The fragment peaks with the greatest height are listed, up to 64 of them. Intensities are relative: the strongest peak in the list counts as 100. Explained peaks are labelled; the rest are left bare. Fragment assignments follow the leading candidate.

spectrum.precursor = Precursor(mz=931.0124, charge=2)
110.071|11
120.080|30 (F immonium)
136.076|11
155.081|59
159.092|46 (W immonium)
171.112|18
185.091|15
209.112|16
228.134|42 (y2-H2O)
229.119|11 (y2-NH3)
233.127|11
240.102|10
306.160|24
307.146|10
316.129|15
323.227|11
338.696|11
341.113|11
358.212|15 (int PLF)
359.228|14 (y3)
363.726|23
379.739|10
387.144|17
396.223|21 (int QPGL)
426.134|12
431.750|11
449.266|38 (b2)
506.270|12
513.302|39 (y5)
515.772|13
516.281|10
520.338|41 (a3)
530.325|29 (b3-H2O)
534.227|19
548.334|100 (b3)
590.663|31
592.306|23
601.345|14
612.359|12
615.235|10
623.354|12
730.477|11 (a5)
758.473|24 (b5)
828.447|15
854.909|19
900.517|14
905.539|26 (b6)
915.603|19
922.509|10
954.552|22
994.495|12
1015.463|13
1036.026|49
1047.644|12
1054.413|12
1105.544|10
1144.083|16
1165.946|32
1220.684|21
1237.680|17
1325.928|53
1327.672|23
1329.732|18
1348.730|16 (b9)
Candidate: [+304.2071]-GSVPLFWEQPGLQV (very high)
Modified residues: a TMTpro tag on the N-terminus; Matched intensity: 37%; Cleavage: one end was not made by the enzyme; Residues the ladder does not order: G1-S2, P4-L5, W7-Q9, P10-G11, L12-V14

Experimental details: The sample comes from Homo sapiens. The sample: run type: fraction series; material: spinal cord tissue; extract: high-pH reversed-phase peptide fraction; fraction: 05. The proteins had been digested by trypsin. MS/MS on Orbitrap Astral, fragmentation by HCD.